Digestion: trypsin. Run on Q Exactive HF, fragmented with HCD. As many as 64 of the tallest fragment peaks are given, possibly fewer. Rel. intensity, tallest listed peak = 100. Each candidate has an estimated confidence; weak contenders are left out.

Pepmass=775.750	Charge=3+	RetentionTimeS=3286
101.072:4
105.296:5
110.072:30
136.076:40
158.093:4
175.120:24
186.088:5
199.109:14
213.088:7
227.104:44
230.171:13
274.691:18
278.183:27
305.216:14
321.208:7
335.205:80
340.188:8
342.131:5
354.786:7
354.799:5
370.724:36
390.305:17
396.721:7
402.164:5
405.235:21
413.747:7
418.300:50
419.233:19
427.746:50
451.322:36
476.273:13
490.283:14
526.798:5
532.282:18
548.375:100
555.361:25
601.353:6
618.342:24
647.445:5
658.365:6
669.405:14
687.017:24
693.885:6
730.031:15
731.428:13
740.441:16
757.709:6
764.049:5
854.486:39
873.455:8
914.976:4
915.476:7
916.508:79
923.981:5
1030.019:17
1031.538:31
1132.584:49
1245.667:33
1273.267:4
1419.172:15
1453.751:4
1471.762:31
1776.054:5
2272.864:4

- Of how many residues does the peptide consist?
  It contains 18 residues.

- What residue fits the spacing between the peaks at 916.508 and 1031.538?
  The difference is 115.030, which corresponds to aspartate (D), residue mass 115.027.

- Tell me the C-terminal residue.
  Arginine (R).

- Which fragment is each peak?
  [(175.120, "y1"), (490.283, "y4"), (618.342, "y5"), (731.428, "y6"), (916.508, "y8"), (1031.538, "y9"), (1132.584, "y10"), (1245.667, "y11"), (1471.762, "y13"), (418.300, "b1"), (555.361, "b2"), (278.183, "b2²⁺"), (669.405, "b3"), (335.205, "b3²⁺"), (740.441, "b4"), (370.724, "b4²⁺"), (854.486, "b5"), (427.746, "b5²⁺"), (476.273, "b6²⁺"), (158.093, "y1-NH3"), (1453.751, "y13-H2O"), (419.233, "b5-NH3²⁺"), (532.282, "b7-NH3²⁺"), (390.305, "a1"), (186.088, "NA internal"), (199.109, "PE-CO internal"), (227.104, "PE internal"), (340.188, "PEL internal"), (402.164, "TDGQ internal"), (101.072, "Imm-Q"), (110.072, "Imm-H"), (305.216, "whole tag")]

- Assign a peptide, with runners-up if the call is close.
    [+304.2071]-IHNANPELTDGQIQAMLR | 0.99

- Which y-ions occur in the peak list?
  y1, y4, y5, y6, y8, y9, y10, y11 and y13.

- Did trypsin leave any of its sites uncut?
  Zero.

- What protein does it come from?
  Acetyl-CoA carboxylase 1 (Acaca, Q5SWU9), residues 2231 to 2248.